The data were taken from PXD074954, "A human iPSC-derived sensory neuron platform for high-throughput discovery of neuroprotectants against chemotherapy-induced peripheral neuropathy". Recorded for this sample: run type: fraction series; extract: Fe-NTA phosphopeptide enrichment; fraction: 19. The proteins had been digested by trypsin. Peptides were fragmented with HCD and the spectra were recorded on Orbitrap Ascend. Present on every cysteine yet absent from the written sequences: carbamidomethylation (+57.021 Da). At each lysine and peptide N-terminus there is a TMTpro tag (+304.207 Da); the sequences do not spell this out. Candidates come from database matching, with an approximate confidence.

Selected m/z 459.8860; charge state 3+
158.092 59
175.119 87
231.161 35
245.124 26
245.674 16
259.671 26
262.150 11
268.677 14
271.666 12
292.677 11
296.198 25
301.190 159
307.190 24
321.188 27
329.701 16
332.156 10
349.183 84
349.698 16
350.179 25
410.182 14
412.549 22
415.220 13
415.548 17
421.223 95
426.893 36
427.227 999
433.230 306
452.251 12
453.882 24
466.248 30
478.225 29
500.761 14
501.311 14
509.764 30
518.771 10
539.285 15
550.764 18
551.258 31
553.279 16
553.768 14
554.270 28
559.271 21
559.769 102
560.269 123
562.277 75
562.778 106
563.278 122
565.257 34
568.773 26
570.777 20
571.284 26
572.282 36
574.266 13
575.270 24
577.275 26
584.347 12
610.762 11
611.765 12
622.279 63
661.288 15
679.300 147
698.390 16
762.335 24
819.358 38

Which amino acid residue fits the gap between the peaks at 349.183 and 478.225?
The peaks are 129.042 apart, matching glutamate (E) with residue mass 129.043.

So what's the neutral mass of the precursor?
It is 1376.636 Da, since (m/z − 1.00728) × 3 gives that value.

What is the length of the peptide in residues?
10 residues in total.

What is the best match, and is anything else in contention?
1. RGT[+79.9663]GGSESSR - confident

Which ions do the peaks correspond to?
* 158.092 = y1-17
* 175.119 = y1
* 231.161 = b1^2
* 245.124 = y2-17
* 259.671 = b2^2
* 262.150 = y2
* 301.190 = b3-98^2
* 329.701 = b4-98^2
* 332.156 = y3-17
* 349.183 = y3
* 350.179 = b3^2
* 410.182 = y9-98^2
* 427.227 = p-98^3
* 453.882 = p-18^3
* 466.248 = b7-98^2
* 478.225 = y4
* 501.311 = b2-17
* 509.764 = b8-98^2
* 553.279 = b9-98^2
* 565.257 = y5
* 622.279 = y6
* 661.288 = y7-18
* 679.300 = y7
* 762.335 = y8-98
* 819.358 = y9-98

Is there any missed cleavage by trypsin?
The peptide has 1, after R1.